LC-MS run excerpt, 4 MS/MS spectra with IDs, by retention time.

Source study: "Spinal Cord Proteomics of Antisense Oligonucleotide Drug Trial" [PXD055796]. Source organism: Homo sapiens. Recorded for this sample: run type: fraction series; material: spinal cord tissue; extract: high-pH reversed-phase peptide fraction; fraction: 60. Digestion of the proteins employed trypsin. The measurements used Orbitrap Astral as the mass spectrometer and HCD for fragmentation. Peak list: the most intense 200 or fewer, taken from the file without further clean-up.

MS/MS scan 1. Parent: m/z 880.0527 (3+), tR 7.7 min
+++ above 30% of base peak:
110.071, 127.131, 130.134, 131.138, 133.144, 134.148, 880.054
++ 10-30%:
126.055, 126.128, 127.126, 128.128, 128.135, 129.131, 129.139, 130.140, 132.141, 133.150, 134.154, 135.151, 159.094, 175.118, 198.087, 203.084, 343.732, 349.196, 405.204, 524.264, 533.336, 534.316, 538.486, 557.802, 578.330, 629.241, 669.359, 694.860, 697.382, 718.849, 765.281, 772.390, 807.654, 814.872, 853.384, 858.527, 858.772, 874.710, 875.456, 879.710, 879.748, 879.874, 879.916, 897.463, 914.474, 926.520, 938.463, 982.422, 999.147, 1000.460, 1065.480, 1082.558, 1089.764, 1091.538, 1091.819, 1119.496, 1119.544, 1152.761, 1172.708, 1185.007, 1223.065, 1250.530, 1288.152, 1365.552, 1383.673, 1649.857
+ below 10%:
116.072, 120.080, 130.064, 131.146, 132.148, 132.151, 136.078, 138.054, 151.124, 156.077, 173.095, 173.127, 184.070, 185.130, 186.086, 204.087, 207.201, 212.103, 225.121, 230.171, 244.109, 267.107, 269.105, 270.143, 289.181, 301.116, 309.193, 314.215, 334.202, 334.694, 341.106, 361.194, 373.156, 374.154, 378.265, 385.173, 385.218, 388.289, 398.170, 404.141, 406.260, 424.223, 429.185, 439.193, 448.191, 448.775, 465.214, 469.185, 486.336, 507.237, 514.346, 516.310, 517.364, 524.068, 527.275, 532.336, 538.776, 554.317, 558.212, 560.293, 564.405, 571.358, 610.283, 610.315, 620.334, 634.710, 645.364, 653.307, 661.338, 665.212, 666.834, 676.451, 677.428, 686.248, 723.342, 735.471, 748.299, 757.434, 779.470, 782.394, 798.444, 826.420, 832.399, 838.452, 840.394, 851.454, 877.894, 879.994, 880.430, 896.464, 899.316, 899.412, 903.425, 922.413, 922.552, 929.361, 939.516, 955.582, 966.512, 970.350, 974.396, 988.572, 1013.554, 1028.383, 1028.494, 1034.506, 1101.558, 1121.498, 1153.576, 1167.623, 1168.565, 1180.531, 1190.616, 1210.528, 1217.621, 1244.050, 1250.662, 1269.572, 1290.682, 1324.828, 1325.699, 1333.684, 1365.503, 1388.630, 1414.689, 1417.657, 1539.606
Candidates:
#1 [TMTpro]-TQYEAMASSN[Deamidated]MHEAEEWYR | 99%
Calculated monoisotopic mass: 2637.1436 Da | Share of listed intensity explained: 40% | Bond coverage: 15 of 18 | Species: Homo sapiens | Observed mass: 2637.136 Da | Order taken from the database: A14-E15, W17-Y18
Identified fragments:
* 175.118 = y1
* 524.264 = y3
* 653.307 = y4
* 853.384 = y6
* 982.422 = y7
* 1119.496 = y8
* 1250.530 = y9
* 1365.552 = y10
* 1539.606 = y12
* 406.260 = b1
* 534.316 = b2
* 697.382 = b3
* 826.420 = b4
* 897.463 = b5
* 1028.494 = b6
* 1388.630 = b10
* 507.237 = y3-NH3
* 516.310 = b2-H2O
* 1168.565 = b8-H2O
* 378.265 = a1
* 880.054 = prec+++
* 469.185 = MHEA internal
* 110.071 = immonium H
* 136.078 = immonium Y
* 159.094 = immonium W
* 126.128 = reporter ion
* 127.126 = reporter ion
* 127.131 = reporter ion
* 128.128 = reporter ion
* 128.135 = reporter ion
* 129.131 = reporter ion
* 129.139 = reporter ion
* 130.134 = reporter ion
* 130.140 = reporter ion
* 131.138 = reporter ion
* 131.146 = reporter ion
* 132.141 = reporter ion
* 132.148 = reporter ion
* 132.151 = reporter ion
* 133.144 = reporter ion
* 133.150 = reporter ion
* 134.148 = reporter ion
* 134.154 = reporter ion
* 135.151 = reporter ion

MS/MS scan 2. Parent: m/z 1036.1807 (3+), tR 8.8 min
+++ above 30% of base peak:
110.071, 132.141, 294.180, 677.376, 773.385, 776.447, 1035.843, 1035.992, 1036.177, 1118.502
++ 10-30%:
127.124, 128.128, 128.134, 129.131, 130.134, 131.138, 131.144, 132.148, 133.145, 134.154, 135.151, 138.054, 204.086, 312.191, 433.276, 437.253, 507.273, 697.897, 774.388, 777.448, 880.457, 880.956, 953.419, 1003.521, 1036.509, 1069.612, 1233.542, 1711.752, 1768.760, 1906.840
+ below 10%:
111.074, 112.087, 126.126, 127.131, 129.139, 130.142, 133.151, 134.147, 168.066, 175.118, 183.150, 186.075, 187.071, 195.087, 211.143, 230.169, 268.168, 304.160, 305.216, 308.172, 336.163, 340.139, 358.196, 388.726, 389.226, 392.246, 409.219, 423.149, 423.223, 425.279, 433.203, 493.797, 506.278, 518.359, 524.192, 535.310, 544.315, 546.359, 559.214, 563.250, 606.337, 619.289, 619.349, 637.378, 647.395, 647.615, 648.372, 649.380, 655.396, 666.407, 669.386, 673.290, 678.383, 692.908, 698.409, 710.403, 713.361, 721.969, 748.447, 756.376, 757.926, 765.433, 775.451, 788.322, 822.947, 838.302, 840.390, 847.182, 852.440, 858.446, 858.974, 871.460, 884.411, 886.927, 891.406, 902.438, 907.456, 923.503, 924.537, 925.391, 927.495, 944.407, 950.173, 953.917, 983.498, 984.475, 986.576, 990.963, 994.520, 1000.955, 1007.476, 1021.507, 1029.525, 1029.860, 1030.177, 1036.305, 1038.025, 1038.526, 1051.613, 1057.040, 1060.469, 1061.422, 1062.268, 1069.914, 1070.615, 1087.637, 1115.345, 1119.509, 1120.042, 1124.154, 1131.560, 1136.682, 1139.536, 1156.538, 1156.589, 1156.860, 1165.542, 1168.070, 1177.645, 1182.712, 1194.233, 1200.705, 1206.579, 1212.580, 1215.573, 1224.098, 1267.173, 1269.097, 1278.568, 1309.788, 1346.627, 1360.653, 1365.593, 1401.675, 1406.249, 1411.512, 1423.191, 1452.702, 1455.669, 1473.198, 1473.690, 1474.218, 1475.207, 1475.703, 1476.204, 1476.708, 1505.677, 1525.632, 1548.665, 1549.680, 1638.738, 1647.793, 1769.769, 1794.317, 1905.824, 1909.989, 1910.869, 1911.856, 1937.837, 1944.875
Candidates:
#1 [TMTpro]-SDVAVPLTLHGYSDLDSEEPGTGGAASR with an M+1 precursor | 99%
Calculated monoisotopic mass: 3104.5223 Da | Share of listed intensity explained: 66% | Bond coverage: 19 of 27 | Species: Homo sapiens | Observed mass: 3105.520 Da (M+1 peak) | Order taken from the database: P6-L7, P20-S27
Identified fragments:
* 175.118 = y1
* 773.385 = y9
* 902.438 = y10
* 1118.502 = y12
* 1233.542 = y13
* 1346.627 = y14
* 1548.665 = y16
* 1711.752 = y17
* 1768.760 = y18
* 1905.824 = y19
* 953.419 = y19++
* 1060.469 = y21++
* 1165.542 = y23++
* 392.246 = b1
* 507.273 = b2
* 606.337 = b3
* 677.376 = b4
* 776.447 = b5
* 986.576 = b7
* 1087.637 = b8
* 1200.705 = b9
* 669.386 = b10++
* 697.897 = b11++
* 822.947 = b13++
* 880.457 = b14++
* 994.520 = b16++
* 1038.025 = b17++
* 756.376 = y9-NH3
* 884.411 = y10-H2O
* 944.407 = y19-H2O++
* 1000.955 = y20-H2O++
* 1156.538 = y23-H2O++
* 1069.612 = b8-H2O
* 1182.712 = b9-H2O
* 871.460 = b14-H2O++
* 1206.579 = b20-H2O++
* 649.380 = a4
* 748.447 = a5
* 1030.177 = prec-NH3+++
* 1035.843 = prec+++
* 183.150 = PL-CO internal
* 195.087 = HG internal
* 211.143 = PL internal
* 294.180 = PLT-H2O internal
* 308.172 = LHG internal
* 312.191 = PLT internal
* 409.219 = TLHG internal
* 423.149 = GYSD internal
* 110.071 = immonium H
* 112.087 = immonium R-NH3
* 305.216 = cleaved tag
* 126.126 = reporter ion
* 127.124 = reporter ion
* 127.131 = reporter ion
* 128.128 = reporter ion
* 128.134 = reporter ion
* 129.131 = reporter ion
* 129.139 = reporter ion
* 130.134 = reporter ion
* 130.142 = reporter ion
* 131.138 = reporter ion
* 131.144 = reporter ion
* 132.141 = reporter ion
* 132.148 = reporter ion
* 133.145 = reporter ion
* 133.151 = reporter ion
* 134.147 = reporter ion
* 134.154 = reporter ion
* 135.151 = reporter ion
* 111.074 = immonium H M+1
* 678.383 = b4 M+1
* 774.388 = y9 M+1
* 777.448 = b5 M+1
* 880.956 = b14++ M+1
* 953.917 = y19++ M+1
* 1036.177 = prec+++ M+1
* 1036.509 = prec+++ M+2
* 1038.526 = b17++ M+1
* 1070.615 = b8-H2O M+1
* 1119.509 = y12 M+1
* 1549.680 = y16 M+1
* 1769.769 = y18 M+1
* 1906.840 = y19 M+1

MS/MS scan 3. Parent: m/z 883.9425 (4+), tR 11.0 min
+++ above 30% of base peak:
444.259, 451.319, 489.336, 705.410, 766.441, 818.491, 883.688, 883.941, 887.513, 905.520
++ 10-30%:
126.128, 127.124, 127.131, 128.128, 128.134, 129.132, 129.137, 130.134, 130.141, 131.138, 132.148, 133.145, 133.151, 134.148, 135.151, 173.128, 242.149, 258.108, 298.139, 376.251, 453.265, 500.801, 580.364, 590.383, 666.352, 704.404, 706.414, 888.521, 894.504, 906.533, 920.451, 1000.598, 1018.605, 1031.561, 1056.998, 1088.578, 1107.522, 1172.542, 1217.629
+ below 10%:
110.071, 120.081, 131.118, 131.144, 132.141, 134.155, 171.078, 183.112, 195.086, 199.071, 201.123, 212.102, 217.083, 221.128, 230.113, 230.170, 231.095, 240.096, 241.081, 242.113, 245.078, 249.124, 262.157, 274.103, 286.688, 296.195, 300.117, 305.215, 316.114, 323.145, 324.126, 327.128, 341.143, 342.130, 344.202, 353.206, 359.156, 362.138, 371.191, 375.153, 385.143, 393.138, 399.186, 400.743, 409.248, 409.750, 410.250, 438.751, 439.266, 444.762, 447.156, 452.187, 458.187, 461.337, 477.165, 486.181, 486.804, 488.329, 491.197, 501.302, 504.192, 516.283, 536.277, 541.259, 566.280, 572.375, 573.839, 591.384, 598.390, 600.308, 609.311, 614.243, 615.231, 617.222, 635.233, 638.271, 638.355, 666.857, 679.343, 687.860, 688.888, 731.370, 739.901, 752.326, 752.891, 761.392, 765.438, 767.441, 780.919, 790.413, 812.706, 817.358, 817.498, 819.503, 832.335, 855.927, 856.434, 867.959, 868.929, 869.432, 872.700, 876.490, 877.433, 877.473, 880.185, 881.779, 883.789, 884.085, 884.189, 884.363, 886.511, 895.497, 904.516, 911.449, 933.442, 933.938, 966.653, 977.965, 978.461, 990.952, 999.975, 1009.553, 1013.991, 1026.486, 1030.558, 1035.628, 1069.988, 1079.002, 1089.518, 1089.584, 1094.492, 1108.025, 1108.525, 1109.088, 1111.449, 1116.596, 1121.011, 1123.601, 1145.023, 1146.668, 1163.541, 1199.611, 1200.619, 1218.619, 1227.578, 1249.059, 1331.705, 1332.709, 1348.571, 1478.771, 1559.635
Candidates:
#1 [TMTpro]-AITDLSLQETSADEMTFREGHQWEK[TMTpro] with an M+2 precursor | 85%
#2 [TMTpro]-AITDLSLQ[Deamidated]ETSADEMTFREGHQWEK[TMTpro] with an M+1 precursor | 5%
The extra dalton could be deamidation or an isotope peak.
Calculated monoisotopic mass: 3529.7644 Da | Share of listed intensity explained: 58% | Bond coverage: 15 of 24 | Species: Homo sapiens | Observed mass: 3531.741 Da (M+2 peak) | Order taken from the database: E9-R18
Identified fragments for the first candidate:
* 451.319 = y1
* 580.364 = y2
* 766.441 = y3
* 894.504 = y4
* 1031.561 = y5
* 516.283 = y5++
* 1088.578 = y6
* 1217.629 = y7
* 609.311 = y7++
* 376.251 = b1
* 489.336 = b2
* 590.383 = b3
* 705.410 = b4
* 818.491 = b5
* 905.520 = b6
* 1018.605 = b7
* 1146.668 = b8
* 876.490 = y4-H2O
* 877.473 = y4-NH3
* 438.751 = y4-H2O++
* 536.277 = y6-NH3++
* 1199.611 = y7-H2O
* 600.308 = y7-H2O++
* 572.375 = b3-H2O
* 887.513 = b6-H2O
* 1000.598 = b7-H2O
* 461.337 = a2
* 173.128 = LS-CO internal
* 183.112 = LS-H2O internal
* 195.086 = GH internal
* 199.071 = TD-H2O internal
* 201.123 = LS internal
* 217.083 = TD internal
* 221.128 = TF-CO internal
* 230.113 = QE-CO internal
* 231.095 = ET internal
* 240.096 = QE-H2O internal
* 242.149 = LQ internal
* 245.078 = DE internal
* 249.124 = TF internal
* 258.108 = QE internal
* 274.103 = SAD internal
* 316.114 = ADE internal
* 323.145 = GHQ internal
* 341.143 = QET-H2O internal
* 359.156 = QET internal
* 362.138 = EMT internal
* 371.191 = LQE internal
* 375.153 = TSAD internal
* 447.156 = ADEM internal
* 452.187 = EGHQ internal
* 477.165 = DEMT internal
* 110.071 = immonium H
* 120.081 = immonium F
* 305.215 = cleaved tag
* 126.128 = reporter ion
* 127.124 = reporter ion
* 127.131 = reporter ion
* 128.128 = reporter ion
* 128.134 = reporter ion
* 129.132 = reporter ion
* 129.137 = reporter ion
* 130.134 = reporter ion
* 130.141 = reporter ion
* 131.138 = reporter ion
* 131.144 = reporter ion
* 132.141 = reporter ion
* 132.148 = reporter ion
* 133.145 = reporter ion
* 133.151 = reporter ion
* 134.148 = reporter ion
* 134.155 = reporter ion
* 135.151 = reporter ion
* 591.384 = b3 M+1
* 706.414 = b4 M+1
* 767.441 = y3 M+1
* 888.521 = b6-H2O M+1
* 1089.584 = y6 M+1
* 1200.619 = y7-H2O M+1

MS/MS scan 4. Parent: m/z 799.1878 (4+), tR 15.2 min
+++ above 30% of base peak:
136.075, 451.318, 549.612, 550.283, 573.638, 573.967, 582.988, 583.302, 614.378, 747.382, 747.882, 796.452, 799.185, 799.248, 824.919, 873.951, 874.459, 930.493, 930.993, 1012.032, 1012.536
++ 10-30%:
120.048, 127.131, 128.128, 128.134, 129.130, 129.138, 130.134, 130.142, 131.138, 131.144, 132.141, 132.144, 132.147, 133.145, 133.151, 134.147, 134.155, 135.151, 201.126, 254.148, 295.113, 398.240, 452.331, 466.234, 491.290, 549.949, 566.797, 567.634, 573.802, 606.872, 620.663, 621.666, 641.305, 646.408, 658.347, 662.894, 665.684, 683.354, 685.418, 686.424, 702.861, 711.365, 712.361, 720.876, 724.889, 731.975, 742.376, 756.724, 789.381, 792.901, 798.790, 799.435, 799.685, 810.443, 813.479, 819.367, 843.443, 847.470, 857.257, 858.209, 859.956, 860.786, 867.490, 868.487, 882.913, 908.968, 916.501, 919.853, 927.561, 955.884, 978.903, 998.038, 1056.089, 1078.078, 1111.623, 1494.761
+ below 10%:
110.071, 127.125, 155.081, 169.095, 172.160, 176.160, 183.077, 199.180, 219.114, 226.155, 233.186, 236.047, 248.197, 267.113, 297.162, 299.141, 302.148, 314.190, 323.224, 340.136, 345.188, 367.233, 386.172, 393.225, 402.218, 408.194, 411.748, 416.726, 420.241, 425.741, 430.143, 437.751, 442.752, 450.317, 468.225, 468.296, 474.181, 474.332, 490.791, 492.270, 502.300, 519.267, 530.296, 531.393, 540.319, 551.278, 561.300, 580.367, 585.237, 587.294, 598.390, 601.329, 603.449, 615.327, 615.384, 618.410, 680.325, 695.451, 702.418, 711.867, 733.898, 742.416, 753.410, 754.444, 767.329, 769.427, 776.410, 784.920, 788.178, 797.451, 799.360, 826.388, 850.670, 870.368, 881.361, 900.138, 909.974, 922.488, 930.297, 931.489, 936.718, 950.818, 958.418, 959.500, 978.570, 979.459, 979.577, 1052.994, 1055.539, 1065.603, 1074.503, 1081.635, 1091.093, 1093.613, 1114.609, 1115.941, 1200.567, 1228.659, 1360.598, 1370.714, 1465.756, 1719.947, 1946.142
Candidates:
#1 [TMTpro]-DLLVHWC[Carbamidomethyl]HGAPGVIYMLIQAYK[TMTpro] with an M+1 precursor | 99%
Calculated monoisotopic mass: 3191.7273 Da | Share of listed intensity explained: 45% | Bond coverage: 12 of 21 | Species: Homo sapiens | Observed mass: 3192.722 Da (M+1 peak) | Order taken from the database: V4-C7, G9-A10, P11-V13, M16-I18
Identified fragments:
* 451.318 = y1
* 614.378 = y2
* 685.418 = y3
* 813.479 = y4
* 420.241 = b1
* 646.408 = b3
* 1228.659 = b7
* 683.354 = b8++
* 747.382 = b10++
* 873.951 = b13++
* 930.493 = b14++
* 620.663 = b14+++
* 1012.032 = b15++
* 796.452 = y4-NH3
* 702.861 = b9-H2O++
* 618.410 = a3
* 254.148 = PGV internal
* 367.233 = PGVI internal
* 408.194 = IYM internal
* 530.296 = PGVIY internal
* 110.071 = immonium H
* 136.075 = immonium Y
* 127.125 = reporter ion
* 127.131 = reporter ion
* 128.128 = reporter ion
* 128.134 = reporter ion
* 129.130 = reporter ion
* 129.138 = reporter ion
* 130.134 = reporter ion
* 130.142 = reporter ion
* 131.138 = reporter ion
* 131.144 = reporter ion
* 132.141 = reporter ion
* 132.144 = reporter ion
* 132.147 = reporter ion
* 133.145 = reporter ion
* 133.151 = reporter ion
* 134.147 = reporter ion
* 134.155 = reporter ion
* 135.151 = reporter ion
* 615.384 = y2 M+1
* 686.424 = y3 M+1
* 747.882 = b10++ M+1
* 797.451 = y4-NH3 M+1
* 874.459 = b13++ M+1
* 930.993 = b14++ M+1
* 931.489 = b14++ M+2
* 1012.536 = b15++ M+1